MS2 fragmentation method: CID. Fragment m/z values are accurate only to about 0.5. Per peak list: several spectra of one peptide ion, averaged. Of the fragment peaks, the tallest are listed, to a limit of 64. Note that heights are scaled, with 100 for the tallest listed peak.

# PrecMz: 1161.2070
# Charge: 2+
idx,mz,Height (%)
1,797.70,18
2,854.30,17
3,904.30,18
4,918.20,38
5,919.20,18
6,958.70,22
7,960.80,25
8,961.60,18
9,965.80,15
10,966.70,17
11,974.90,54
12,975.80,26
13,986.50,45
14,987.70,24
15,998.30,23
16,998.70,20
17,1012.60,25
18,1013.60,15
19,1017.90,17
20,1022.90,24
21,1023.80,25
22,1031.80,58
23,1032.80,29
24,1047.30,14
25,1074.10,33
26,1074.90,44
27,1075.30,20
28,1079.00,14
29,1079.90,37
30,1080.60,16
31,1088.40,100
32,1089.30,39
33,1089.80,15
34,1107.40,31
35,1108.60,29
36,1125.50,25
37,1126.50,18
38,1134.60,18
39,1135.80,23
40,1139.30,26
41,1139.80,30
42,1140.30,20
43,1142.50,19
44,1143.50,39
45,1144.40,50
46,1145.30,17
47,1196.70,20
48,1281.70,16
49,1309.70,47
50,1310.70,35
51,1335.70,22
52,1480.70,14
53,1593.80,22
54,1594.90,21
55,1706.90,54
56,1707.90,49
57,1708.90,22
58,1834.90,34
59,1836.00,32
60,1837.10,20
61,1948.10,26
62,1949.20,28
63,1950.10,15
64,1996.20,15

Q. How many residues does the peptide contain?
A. 22 residues in total.

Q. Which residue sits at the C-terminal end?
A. K, lysine.

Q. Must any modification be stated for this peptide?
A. No modification to report.

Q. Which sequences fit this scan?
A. GRLPPGPTPLPIIGNLLQLNLK (0.99)

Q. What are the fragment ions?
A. b18++ 918.20 | b10 986.50 | y19++ 998.30 | y9 1012.60 | y9 isotope 1013.60 | b20++ 1031.80 | y10 1125.50 | y10 isotope 1126.50 | b12 1196.70 | a13 1281.70 | b13 1309.70 | b13 isotope 1310.70 | y12 1335.70 | b15 1480.70 | b16 1593.80 | b16 isotope 1594.90 | b17 1706.90 | b17 isotope 1707.90 | b18 1834.90 | b18 isotope 1836.00 | b19 1948.10 | b19 isotope 1949.20

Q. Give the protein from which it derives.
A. Cytochrome P450 2C23 (Cyp2c23, P24470), residues 31 to 52.

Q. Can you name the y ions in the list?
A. y9, y10, y12 and y19.

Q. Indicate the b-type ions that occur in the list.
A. b10, b12, b13, b15, b16, b17, b18, b19 and b20.

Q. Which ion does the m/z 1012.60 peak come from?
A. Peak m/z 1012.60 -> y9: the last 9 residues (GNLLQLNLK), charge 1+.